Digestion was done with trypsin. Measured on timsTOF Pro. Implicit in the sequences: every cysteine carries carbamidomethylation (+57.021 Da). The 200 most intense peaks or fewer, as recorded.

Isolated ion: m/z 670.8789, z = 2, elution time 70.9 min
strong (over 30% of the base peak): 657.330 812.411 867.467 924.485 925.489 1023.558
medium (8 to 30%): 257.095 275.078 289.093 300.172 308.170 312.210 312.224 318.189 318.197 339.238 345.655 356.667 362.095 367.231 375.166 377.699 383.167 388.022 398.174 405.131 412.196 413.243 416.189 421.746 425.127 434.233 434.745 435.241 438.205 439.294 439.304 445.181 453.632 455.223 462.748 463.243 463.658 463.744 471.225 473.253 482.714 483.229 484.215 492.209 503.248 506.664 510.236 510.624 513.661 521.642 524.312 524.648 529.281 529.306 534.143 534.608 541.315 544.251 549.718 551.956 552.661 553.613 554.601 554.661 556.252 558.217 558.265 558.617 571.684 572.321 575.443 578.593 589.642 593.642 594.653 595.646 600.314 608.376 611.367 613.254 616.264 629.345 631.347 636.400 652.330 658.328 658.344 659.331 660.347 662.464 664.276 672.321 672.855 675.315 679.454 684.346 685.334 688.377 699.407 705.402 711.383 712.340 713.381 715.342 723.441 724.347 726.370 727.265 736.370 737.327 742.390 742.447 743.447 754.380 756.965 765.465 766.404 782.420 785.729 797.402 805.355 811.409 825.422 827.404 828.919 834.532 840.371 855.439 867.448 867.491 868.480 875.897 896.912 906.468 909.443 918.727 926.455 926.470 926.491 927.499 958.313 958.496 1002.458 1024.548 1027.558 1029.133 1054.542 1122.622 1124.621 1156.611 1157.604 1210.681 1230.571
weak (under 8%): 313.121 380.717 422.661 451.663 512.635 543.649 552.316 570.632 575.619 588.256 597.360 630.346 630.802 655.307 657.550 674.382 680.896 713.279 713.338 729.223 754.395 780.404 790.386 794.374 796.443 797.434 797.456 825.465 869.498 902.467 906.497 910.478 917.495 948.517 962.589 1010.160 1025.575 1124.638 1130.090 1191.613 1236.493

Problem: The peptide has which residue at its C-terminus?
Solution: L/I, that is, leucine or isoleucine.

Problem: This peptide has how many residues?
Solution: The peptide has 14 residues.

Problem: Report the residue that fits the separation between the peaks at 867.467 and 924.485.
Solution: Delta = 57.018; match: glycine (G) (residue mass 57.021).

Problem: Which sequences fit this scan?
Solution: VLVCGAGPIGVVSL, high

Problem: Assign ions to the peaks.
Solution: {"289.093": "CGA internal", "312.224": "b3", "318.197": "y3", "367.231": "PIGV internal", "529.281": "b5", "600.314": "b6", "657.330": "b7", "658.328": "b7 isotope", "723.441": "y8-H2O", "736.370": "b8-H2O", "754.380": "b8", "867.467": "b9", "869.498": "y10", "906.468": "b10-H2O", "924.485": "b10", "925.489": "b10 isotope", "926.491": "b10 2nd isotope", "927.499": "b10 3rd isotope", "1023.558": "b11", "1122.622": "b12"}

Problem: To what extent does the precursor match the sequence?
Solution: Referenced to the computed m/z of 670.8840, the error is -7.5 ppm.

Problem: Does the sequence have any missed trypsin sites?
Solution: No.